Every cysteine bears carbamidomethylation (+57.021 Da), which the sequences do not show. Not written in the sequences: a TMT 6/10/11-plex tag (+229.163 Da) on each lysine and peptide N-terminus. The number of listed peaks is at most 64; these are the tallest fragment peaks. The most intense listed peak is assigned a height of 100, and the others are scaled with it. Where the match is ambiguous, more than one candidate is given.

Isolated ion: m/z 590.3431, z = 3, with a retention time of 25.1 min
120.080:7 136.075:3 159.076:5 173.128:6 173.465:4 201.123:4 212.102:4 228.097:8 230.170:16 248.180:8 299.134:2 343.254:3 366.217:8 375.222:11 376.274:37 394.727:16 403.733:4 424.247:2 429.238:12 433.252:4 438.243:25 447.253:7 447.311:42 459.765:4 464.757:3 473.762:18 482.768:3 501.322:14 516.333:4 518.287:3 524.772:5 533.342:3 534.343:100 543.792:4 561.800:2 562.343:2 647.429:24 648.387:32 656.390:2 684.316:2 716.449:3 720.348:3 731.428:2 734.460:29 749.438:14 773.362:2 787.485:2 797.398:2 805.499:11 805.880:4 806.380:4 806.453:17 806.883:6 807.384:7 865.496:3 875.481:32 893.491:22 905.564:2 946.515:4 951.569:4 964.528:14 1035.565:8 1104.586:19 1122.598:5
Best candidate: ISAFTGSAASLSAK
Estimated probability: 0.99
Mods: only the fixed ones | Formula: C73[13C]8H135N17[15N]2O24 | Monoisotopic mass: 1768.0136 Da | Bond coverage: 13 of 13 | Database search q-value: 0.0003 | Organism: Chaetomium thermophilum | Precursor neutral mass: 1768.007 Da
Ion assignments:
376.274	y1
447.311	y2
534.343	y3
647.429	y4
734.460	y5
805.499	y6
447.253	y12(3+)
343.254	b1
501.322	b3
648.387	b4
749.438	b5
806.453	b6
893.491	b7
964.528	b8
1035.565	b9
1122.598	b10
516.333	y3-H2O
716.449	y5-H2O
787.485	y6-H2O
731.428	b5-H2O
875.481	b7-H2O
946.515	b8-H2O
1104.586	b10-H2O
865.496	a7
159.076	SA internal
173.128	SL-CO internal
201.123	SL internal
120.080	imm F
230.170	whole tag

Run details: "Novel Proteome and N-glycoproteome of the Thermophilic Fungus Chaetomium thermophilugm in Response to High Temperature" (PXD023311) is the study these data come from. The sample is from Thermochaetoides thermophila. The protease used was trypsin. Note that the data were acquired on Q Exactive Plus with HCD fragmentation.